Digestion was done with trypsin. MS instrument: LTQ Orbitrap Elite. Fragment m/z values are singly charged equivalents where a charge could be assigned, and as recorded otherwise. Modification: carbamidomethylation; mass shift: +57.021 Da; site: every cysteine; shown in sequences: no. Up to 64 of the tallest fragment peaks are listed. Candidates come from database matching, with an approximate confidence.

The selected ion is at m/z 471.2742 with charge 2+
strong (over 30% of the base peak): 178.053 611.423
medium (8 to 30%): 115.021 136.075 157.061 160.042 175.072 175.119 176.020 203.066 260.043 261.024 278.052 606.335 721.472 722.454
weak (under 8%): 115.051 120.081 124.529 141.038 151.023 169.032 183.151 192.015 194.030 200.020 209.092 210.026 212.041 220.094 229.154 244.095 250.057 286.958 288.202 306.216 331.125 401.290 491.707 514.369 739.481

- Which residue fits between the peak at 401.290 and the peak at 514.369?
  The spacing comes out at 113.079. That corresponds to leucine or isoleucine (L/I), residue mass 113.084.

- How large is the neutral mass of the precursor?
  That works out to 940.534 Da: (m/z − 1.00728) × 2.

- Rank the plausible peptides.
  * SDQPILLR (99%)

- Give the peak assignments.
  175.072  a2
175.119  y1
203.066  b2
288.202  y2
306.216  y5^2
331.125  b3
401.290  y3
514.369  y4
611.423  y5
722.454  y6-NH3
739.481  y6

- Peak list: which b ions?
  b2 and b3.